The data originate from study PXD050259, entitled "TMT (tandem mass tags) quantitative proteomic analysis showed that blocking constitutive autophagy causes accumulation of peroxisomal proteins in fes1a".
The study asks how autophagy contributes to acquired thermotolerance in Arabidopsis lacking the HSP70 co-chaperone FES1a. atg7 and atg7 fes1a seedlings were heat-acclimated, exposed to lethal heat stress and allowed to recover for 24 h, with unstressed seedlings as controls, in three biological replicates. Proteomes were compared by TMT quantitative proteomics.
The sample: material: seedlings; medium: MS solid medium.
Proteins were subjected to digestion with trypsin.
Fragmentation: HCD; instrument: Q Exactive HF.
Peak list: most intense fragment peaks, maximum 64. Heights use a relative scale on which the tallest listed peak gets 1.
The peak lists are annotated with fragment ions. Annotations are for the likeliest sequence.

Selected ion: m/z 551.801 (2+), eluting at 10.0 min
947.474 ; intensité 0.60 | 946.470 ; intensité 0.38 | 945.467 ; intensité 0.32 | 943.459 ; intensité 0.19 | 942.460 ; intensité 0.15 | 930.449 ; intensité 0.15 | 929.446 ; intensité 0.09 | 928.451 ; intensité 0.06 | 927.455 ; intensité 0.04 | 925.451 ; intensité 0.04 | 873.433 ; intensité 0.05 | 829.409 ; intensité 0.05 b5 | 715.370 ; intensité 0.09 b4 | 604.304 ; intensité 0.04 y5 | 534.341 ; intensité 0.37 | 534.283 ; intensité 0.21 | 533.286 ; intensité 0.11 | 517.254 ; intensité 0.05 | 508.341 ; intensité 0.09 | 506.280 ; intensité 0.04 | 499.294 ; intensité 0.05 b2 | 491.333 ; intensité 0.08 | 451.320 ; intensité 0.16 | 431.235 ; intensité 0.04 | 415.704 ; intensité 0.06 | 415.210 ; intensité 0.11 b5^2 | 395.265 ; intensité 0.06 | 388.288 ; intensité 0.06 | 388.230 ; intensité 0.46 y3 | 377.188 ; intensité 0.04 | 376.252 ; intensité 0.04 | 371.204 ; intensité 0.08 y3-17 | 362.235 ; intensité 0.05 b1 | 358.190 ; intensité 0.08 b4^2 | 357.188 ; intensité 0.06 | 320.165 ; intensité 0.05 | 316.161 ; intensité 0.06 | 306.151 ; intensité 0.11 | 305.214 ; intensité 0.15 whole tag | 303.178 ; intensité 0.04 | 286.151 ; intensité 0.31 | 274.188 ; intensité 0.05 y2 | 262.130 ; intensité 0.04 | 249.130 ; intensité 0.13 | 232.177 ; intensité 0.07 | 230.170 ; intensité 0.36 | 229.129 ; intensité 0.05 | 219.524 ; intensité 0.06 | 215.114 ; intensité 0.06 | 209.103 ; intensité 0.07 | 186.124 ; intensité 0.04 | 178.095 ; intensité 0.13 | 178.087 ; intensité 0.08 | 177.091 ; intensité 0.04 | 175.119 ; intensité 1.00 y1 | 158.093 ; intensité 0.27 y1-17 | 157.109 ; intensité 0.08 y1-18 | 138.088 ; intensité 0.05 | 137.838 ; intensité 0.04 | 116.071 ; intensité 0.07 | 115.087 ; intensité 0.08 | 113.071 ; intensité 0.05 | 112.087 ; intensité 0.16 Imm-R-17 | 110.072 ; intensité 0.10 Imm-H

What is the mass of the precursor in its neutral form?
It comes to 1101.587 Da, via (m/z − 1.00728) × 2.

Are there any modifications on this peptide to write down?
Yes. Modification(s): a TMTpro tag on the N-terminus.

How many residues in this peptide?
A total of 7 residues.

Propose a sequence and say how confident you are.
{"[TMTpro]-GHTDNVR": "95%"}

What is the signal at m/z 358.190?
The ion b4^2 gives the peak at m/z 358.190; it corresponds to the first 4 residues (GHTD), charge 2+.